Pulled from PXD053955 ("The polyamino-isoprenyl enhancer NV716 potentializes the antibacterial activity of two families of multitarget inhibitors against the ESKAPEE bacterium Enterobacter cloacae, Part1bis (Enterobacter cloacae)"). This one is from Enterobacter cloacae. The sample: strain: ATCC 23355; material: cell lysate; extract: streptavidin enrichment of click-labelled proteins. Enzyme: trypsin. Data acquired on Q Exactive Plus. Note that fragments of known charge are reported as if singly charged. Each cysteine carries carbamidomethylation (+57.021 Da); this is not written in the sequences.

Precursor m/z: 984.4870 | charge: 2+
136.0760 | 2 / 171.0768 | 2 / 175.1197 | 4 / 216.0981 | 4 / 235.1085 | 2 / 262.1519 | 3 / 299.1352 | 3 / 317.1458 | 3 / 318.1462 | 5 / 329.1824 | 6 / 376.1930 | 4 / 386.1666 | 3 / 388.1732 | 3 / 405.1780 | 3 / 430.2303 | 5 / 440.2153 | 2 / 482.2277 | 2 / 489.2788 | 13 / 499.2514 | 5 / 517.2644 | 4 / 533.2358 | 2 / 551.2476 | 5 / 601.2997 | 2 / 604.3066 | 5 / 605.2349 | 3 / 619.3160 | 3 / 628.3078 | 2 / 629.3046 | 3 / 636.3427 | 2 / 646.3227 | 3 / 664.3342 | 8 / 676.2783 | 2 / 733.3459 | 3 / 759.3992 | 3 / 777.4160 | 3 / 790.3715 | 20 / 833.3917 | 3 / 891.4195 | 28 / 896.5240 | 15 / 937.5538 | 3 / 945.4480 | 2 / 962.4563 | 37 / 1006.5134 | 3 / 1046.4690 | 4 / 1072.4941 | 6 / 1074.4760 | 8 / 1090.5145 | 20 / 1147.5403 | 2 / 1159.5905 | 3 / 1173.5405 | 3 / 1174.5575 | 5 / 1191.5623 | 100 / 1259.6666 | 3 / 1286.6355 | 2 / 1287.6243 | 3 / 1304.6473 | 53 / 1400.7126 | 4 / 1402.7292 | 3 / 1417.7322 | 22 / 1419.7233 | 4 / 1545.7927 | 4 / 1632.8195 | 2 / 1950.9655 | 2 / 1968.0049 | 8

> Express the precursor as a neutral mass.
In daltons, 1966.959, from (m/z − 1.00728) × 2.

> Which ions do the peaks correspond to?
y1 175.1197, y2 262.1519, y3 376.1930, y4 489.2788, y5 604.3066, y6 733.3459, y7 790.3715, y8 891.4195, y9 962.4563, y10 1090.5145, y11 1191.5623, y12 1304.6473, y13 1417.7322, y14 1545.7927, y15 1632.8195, b2 235.1085, b5 551.2476, b6 664.3342, b7 777.4160, y12-H2O 1286.6355, y12-NH3 1287.6243, y13-NH3 1400.7126, b3-H2O 318.1462, b4-H2O 405.1780, b5-H2O 533.2358, b6-H2O 646.3227, b7-H2O 759.3992, int SQ 216.0981, int TSQ-H2O 299.1352, int TSQ 317.1458, int SQL 329.1824, int TSQL 430.2303

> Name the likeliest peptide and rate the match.
FSTSQLITQATGEDLNSR
Probability correct: 0.99

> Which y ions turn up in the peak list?
y1, y2, y3, y4, y5, y6, y7, y8, y9, y10, y11, y12, y13, y14 and y15.

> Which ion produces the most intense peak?
That's y11 at m/z 1191.5623, in other words the last 11 residues (TQATGEDLNSR), charge 1+.

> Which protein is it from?
Metal-dependent carboxypeptidase (HWQ14_17425, A0A7H8UHX9), residues 466 to 483.

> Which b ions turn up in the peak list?
b2, b5, b6 and b7.